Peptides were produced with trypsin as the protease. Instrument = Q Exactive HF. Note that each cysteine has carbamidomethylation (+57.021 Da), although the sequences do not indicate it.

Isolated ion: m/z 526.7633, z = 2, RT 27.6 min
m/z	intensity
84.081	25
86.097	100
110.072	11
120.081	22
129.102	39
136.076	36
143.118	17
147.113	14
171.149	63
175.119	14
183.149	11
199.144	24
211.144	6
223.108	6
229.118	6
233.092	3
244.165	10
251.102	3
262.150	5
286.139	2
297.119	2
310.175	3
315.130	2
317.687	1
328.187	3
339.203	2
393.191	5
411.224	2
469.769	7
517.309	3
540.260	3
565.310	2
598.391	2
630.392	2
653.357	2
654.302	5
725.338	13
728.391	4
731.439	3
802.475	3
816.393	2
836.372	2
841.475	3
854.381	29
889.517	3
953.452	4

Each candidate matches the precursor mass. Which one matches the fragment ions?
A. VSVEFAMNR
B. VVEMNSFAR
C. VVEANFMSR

Selected: C, VVEANFMSR.

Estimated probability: 99%
Fragment matches: {"imm. F": 120.08, "a2+": 171.15, "y1+": 175.12, "b2+": 199.14, "y2+": 262.15, "int. EAN-H2O": 297.12, "b3-H2O+": 310.18, "int. EAN": 315.13, "b3+": 328.19, "y3+": 393.19, "y4+": 540.26, "y5+": 654.30, "y6+": 725.34, "y7-H2O+": 836.37, "y7+": 854.38, "y8+": 953.45}